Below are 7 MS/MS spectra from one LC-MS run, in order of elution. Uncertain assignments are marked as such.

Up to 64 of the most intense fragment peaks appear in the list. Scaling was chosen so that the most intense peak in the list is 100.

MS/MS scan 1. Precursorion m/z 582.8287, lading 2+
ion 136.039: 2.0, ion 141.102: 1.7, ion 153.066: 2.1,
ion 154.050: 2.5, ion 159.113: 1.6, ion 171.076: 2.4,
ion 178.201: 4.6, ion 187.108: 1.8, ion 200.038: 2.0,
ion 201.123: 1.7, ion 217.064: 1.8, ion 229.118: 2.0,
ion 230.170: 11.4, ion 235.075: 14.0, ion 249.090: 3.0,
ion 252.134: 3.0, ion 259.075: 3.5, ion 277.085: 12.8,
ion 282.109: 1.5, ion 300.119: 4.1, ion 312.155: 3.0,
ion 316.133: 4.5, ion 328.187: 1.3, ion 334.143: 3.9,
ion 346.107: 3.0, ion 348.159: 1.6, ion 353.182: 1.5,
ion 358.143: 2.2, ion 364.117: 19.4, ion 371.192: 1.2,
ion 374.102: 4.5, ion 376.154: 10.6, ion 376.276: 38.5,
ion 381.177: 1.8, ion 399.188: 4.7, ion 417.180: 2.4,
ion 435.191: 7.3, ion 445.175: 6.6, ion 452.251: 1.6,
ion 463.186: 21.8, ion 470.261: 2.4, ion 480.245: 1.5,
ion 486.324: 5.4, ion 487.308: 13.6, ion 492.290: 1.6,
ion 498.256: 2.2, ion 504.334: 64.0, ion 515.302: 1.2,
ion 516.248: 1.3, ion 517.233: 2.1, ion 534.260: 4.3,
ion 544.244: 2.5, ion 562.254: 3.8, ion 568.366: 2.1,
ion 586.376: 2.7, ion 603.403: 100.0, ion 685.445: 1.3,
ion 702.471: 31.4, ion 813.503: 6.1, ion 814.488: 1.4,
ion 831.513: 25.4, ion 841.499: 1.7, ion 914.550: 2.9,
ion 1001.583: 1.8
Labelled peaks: 159.113: a2+, 187.108: b2+, 201.123: int. EV-CO, 217.064: int. SM(+15.99)-H2O, 229.118: int. EV, 230.170: intact tag, 235.075: int. SM(+15.99), 249.090: int. M(+15.99)E-CO, 259.075: int. M(+15.99)E-H2O, 277.085: int. M(+15.99)E, 316.133: b3-H2O+, 328.187: int. EVV, 334.143: b3+, 346.107: int. SM(+15.99)E-H2O, 358.143: int. M(+15.99)EV-H2O, 364.117: int. SM(+15.99)E, 376.154: int. M(+15.99)EV, 376.276: y1+, 399.188: b4-CH4SO+, 435.191: a4+, 445.175: b4-H2O+, 463.186: b4+, 486.324: y2-H2O+, 487.308: y2-NH3+, 498.256: b5-CH4SO+, 504.334: y2+, 534.260: a5+, 544.244: b5-H2O+, 562.254: b5+, 586.376: y3-NH3+, 603.403: y3+, 685.445: y4-NH3+, 702.471: y4+, 813.503: y5-H2O+, 814.488: y5-NH3+, 831.513: y5+, 914.550: y6-CH4SO+, 1001.583: y7-CH4SO+
Top candidate: VSM(+15.99)EVVQK(+229.16)
Reliability: near certain, 99%
PTMs: oxidation on M3 and a TMT 6/10/11-plex tag on K8
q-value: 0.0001
Species: Mus musculus

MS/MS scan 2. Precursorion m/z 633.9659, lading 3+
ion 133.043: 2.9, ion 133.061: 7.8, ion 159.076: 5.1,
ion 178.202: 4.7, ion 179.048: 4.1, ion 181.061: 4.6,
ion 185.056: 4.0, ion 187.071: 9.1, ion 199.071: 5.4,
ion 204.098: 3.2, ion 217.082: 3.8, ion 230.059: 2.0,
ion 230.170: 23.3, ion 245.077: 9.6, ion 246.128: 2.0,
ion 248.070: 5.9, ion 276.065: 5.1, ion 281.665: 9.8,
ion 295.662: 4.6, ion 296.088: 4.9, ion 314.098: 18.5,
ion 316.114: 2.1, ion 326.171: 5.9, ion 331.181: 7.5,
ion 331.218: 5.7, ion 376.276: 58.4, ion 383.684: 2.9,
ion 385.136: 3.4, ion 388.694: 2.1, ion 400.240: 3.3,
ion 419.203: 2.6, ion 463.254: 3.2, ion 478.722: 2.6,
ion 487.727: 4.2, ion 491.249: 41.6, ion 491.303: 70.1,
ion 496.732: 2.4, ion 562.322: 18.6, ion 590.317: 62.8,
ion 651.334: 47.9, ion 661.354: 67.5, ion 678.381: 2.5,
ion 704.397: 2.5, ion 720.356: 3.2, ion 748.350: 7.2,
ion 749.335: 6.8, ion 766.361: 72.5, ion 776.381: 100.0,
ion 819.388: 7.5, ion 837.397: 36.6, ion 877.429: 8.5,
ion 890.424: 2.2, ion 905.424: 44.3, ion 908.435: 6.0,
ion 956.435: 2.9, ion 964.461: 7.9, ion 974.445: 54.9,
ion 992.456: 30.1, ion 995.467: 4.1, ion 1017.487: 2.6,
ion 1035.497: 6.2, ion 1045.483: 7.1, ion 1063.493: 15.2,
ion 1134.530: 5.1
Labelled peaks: 133.043: imm. C(cam), 159.076: int. SA, 187.071: int. AD, 199.071: int. ES-H2O, 217.082: int. ES, 230.170: intact tag, 245.077: int. DE, 248.070: int. N(+0.98)C(+57.02)-CO, 276.065: int. N(+0.98)C(+57.02), 316.114: int. ADE, 326.171: y3++, 331.218: b1+, 376.276: y1+, 383.684: y4++, 419.203: y5++, 463.254: a2+, 491.249: b2+, 491.303: y2+, 562.322: a3+, 590.317: b3+, 651.334: y3+, 661.354: b4+, 748.350: y4-H2O+, 749.335: y4-NH3+, 766.361: y4+, 776.381: b5+, 819.388: y5-H2O+, 837.397: y5+, 877.429: a6+, 890.424: y6-H2O+, 905.424: b6+, 908.435: y6+, 964.461: a7+, 974.445: b7-H2O+, 992.456: b7+, 995.467: y7+, 1035.497: a8+, 1045.483: b8-H2O+, 1063.493: b8+, 1134.530: b9+
Top candidate: (+229.16)-TC(+57.02)VADESAAN(+0.98)C(+57.02)DK(+229.16)
Reliability: near certain, 99%
PTMs: a TMT 6/10/11-plex tag on the N-terminus, carbamidomethylation on C2, deamidation on N10, carbamidomethylation on C11 and a TMT 6/10/11-plex tag on K13
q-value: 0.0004
Species: Mus musculus

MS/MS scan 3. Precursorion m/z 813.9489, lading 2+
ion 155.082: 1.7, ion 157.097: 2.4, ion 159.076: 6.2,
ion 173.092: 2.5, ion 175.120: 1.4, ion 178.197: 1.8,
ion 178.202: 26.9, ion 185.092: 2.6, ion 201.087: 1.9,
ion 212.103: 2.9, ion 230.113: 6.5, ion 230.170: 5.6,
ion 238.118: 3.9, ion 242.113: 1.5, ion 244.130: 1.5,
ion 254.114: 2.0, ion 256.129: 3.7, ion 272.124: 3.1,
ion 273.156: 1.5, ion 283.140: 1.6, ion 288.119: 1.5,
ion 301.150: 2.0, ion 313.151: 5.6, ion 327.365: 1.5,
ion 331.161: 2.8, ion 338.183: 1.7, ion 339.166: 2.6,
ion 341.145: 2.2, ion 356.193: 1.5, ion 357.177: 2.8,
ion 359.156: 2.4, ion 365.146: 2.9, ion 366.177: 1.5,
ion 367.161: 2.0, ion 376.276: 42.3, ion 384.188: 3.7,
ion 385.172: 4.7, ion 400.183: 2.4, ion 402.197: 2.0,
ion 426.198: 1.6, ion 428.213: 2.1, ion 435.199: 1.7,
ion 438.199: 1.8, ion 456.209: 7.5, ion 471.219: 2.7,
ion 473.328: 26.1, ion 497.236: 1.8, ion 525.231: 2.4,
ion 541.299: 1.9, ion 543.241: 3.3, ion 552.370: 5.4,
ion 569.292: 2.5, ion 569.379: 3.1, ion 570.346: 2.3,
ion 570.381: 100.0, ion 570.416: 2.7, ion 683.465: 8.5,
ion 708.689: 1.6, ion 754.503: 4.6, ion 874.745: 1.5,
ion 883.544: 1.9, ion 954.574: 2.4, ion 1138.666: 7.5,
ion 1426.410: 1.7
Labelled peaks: 155.082: int. AT-H2O, 157.097: int. SP-CO, 159.076: b2+, 173.092: int. AT, 185.092: int. SP, 201.087: int. AE, 212.103: b3-H2O+, 230.113: b3+, 230.170: intact tag, 238.118: int. ASP-H2O, 244.130: int. ATA, 254.114: int. SPS-H2O, 256.129: int. ASP, 272.124: int. SPS, 288.119: int. SAE, 301.150: int. GATA, 313.151: b4-H2O+, 331.161: b4+, 357.177: int. TASP, 359.156: int. SAEA, 376.276: y1+, 384.188: b5-H2O+, 385.172: int. PSAE, 402.197: b5+, 456.209: int. PSAEA, 471.219: b6-H2O+, 473.328: y2+, 552.370: y3-H2O+, 569.292: int. PSAEAL, 570.381: y3+, 683.465: y4+, 754.503: y5+, 883.544: y6+, 954.574: y7+, 1138.666: y9+
Top candidate: TGATASPSAEALPPK(+229.16)
Reliability: near certain, 99%
PTMs: a TMT 6/10/11-plex tag on K15
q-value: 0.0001
Species: Mus musculus

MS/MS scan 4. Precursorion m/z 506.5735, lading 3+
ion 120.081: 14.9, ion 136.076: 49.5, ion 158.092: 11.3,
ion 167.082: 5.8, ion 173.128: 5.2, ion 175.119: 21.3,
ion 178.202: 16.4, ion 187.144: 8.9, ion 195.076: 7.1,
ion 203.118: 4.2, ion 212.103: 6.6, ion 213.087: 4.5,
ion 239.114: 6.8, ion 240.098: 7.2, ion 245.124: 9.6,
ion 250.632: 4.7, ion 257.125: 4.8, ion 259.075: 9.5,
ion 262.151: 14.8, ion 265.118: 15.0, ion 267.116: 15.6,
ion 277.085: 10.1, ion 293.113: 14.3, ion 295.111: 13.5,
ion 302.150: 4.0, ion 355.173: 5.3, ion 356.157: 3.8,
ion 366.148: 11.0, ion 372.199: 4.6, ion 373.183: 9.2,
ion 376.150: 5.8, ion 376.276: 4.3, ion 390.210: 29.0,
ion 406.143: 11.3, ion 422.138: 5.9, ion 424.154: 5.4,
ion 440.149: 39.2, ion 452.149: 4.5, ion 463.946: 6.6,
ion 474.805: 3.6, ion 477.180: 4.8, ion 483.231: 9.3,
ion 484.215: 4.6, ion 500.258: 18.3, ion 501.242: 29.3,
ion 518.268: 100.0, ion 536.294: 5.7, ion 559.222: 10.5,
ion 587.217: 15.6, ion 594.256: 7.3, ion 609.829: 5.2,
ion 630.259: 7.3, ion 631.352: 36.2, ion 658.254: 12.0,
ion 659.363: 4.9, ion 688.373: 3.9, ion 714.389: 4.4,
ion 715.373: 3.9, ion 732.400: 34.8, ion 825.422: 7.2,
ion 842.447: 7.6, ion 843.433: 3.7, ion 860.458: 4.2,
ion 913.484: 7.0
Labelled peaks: 120.081: imm. F, 136.076: imm. Y, 158.092: y1-NH3+, 175.119: y1+, 245.124: y2-NH3+, 250.632: y4-H2O++, 257.125: int. QQ, 259.075: int. EM(+15.99)-H2O, 262.151: y2+, 265.118: a2+, 267.116: int. M(+15.99)F-CO, 277.085: int. EM(+15.99), 293.113: b2+, 295.111: int. M(+15.99)F, 366.148: int. M(+15.99)FA, 372.199: y3-H2O+, 373.183: y3-NH3+, 376.150: b3-CH4SO+, 390.210: y3+, 406.143: int. EM(+15.99)F-H2O, 422.138: b3-H2O+, 424.154: int. EM(+15.99)F, 440.149: b3+, 500.258: y4-H2O+, 501.242: y4-NH3+, 518.268: y4+, 559.222: a4+, 587.217: b4+, 594.256: b5-CH4SO+, 630.259: a5+, 631.352: y5+, 658.254: b5+, 714.389: y6-H2O+, 715.373: y6-NH3+, 732.400: y6+, 842.447: y7-H2O+, 843.433: y7-NH3+, 860.458: y7+, 913.484: y8-H2O+
Top candidate: YEM(+15.99)FAQTLQQSR
Reliability: near certain, 99%
PTMs: oxidation on M3
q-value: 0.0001
Species: Mus musculus

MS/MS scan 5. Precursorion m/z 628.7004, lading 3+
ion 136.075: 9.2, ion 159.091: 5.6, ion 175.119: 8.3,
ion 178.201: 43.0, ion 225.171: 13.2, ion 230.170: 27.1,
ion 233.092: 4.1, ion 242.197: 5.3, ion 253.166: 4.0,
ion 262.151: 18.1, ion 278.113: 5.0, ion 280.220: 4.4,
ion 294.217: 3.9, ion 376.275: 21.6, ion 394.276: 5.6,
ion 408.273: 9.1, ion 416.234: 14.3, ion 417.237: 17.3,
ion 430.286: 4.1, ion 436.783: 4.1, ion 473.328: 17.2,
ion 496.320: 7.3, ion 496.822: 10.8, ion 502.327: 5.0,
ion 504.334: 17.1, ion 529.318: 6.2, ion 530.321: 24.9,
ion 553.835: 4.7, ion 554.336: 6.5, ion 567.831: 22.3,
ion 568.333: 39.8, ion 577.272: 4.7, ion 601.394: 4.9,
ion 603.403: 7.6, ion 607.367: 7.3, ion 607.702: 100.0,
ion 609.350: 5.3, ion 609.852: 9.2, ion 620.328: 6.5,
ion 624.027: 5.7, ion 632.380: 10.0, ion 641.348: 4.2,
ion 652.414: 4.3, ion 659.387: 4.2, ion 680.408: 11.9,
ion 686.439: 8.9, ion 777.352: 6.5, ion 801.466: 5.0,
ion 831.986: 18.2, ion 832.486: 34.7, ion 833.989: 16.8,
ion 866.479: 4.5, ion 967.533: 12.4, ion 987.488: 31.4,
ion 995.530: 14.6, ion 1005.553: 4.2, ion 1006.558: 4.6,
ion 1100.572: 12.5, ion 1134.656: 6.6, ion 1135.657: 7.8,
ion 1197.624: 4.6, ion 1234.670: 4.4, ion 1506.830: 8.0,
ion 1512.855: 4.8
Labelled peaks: 230.170: intact tag, 294.217: b1++, 376.275: y1+, 408.273: b3++, 436.783: b4++, 504.334: y2+, 567.831: b6++, 603.403: y3+, 607.367: parent-CH4SO+++, 641.348: b7++, 686.439: y4-CH4SO+, 801.466: y5-CH4SO+, 1005.553: y7-CH4SO+, 1006.558: y7-CH4SO+ M+1, 1134.656: b6+, 1135.657: b6+ M+1
Top candidate: (+229.16)-K(+229.16)VEGFDM(+15.99)VQK(+229.16)
Reliability: very likely, 90%
PTMs: a TMT 6/10/11-plex tag on the N-terminus, a TMT 6/10/11-plex tag on K1, oxidation on M7 and a TMT 6/10/11-plex tag on K10
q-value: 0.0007
Species: Mus musculus

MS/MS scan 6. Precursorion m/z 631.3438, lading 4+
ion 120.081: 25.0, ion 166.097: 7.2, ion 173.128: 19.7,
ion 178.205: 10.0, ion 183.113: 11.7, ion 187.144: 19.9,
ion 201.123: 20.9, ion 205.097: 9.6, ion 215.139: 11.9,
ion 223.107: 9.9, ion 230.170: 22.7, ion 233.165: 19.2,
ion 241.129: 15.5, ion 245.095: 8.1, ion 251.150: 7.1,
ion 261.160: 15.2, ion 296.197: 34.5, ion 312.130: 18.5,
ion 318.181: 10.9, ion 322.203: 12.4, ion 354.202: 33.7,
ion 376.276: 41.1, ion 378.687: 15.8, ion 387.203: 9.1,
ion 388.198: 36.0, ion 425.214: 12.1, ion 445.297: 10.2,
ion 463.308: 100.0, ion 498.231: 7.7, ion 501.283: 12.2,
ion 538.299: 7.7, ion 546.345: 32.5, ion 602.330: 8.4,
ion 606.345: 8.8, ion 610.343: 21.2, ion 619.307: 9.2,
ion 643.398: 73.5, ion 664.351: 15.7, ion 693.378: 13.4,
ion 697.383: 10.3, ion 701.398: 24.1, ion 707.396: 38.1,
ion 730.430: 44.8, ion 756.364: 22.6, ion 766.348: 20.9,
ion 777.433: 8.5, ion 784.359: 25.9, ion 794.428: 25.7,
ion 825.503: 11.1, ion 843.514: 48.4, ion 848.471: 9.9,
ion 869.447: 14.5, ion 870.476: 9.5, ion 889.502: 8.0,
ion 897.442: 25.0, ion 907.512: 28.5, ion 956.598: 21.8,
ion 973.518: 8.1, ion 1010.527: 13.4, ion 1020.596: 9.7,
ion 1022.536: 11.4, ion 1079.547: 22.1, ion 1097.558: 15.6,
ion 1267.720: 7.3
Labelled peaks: 173.128: a2+, 183.113: b2-H2O+, 201.123: b2+, 230.170: intact tag, 296.197: b3-H2O+, 376.276: y1+, 707.396: b11++, 843.514: y6-CH4SO+, 870.476: b8+, 889.502: y6-H2O+, 907.512: y6+, 1267.720: b10-NH3+
Top candidate: LSISTPDRGK(+229.16)EDSSTPVM(+15.99)K(+229.16)
Reliability: likely, 80%
Competing matches: something unlisted, long shot, 20%

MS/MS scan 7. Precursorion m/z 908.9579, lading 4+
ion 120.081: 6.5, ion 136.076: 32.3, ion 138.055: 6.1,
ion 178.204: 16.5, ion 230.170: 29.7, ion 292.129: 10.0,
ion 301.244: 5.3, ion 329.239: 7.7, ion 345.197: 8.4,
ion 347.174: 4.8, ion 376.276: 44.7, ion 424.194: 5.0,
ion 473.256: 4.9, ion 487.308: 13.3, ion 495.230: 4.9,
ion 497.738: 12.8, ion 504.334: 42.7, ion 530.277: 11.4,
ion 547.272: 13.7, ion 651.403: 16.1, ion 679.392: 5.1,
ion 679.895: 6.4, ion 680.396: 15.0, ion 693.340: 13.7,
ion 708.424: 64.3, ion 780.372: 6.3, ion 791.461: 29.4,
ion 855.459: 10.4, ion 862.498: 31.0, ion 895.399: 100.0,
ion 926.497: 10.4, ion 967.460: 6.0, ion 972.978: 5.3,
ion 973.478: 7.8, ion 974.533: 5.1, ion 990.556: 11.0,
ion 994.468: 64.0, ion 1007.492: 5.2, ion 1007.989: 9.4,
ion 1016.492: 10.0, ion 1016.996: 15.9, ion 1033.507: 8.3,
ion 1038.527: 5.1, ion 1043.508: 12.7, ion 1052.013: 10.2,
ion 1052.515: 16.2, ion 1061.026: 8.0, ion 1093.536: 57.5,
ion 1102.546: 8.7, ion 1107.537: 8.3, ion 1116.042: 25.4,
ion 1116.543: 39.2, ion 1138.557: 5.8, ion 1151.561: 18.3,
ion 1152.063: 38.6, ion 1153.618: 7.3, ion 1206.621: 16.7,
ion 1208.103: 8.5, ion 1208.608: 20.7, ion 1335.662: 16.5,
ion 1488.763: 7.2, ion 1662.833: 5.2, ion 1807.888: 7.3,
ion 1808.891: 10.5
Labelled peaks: 120.081: imm. F, 136.076: imm. Y, 230.170: intact tag, 292.129: int. YQ, 345.197: b1+, 376.276: y1+, 424.194: int. QHSA, 473.256: b2+, 487.308: y2-NH3+, 504.334: y2+, 530.277: b3+, 651.403: y3+, 693.340: b4+, 708.424: y4+, 780.372: b5+, 791.461: y5-CH4SO+, 855.459: y5+, 862.498: y6-CH4SO+, 895.399: b6+, 926.497: y6+, 972.978: b16++, 973.478: b16++ M+1, 990.556: y7-CH4SO+, 994.468: b7+, 1007.492: b17-H2O++, 1007.989: b17-NH3++, 1016.492: b17++, 1016.996: b17++ M+1, 1043.508: b18-NH3++, 1052.013: b18++, 1052.515: b18++ M+1, 1093.536: b8+, 1107.537: b19-NH3++, 1116.042: b19++, 1116.543: b19++ M+1, 1151.561: b20++, 1152.063: b20++ M+1, 1153.618: y8-CH4SO+, 1206.621: b9+, 1208.103: b21++, 1208.608: b21++ M+1, 1335.662: b10+, 1807.888: b15+, 1808.891: b15+ M+1
Top candidate: (+229.16)-DQGYSDVVLETGSVQHSAQALYQAM(+15.99)GFQK(+229.16) selected as M+1
Reliability: near certain, 98%
PTMs: a TMT 6/10/11-plex tag on the N-terminus, oxidation on M25 and a TMT 6/10/11-plex tag on K29
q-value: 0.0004
Species: Mus musculus

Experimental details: organism=Mus musculus. Sample conditions: run type: fraction series; material: liver; genotype: Hlcs floxed; time: 24 h fasted; tmt mix: eGFP-injected control and iCre-injected Hlcs liver knockout; fraction: 9. Enzyme used for proteolysis: trypsin. Mass spectrometer: Orbitrap Fusion Lumos. Fragmentation method: HCD.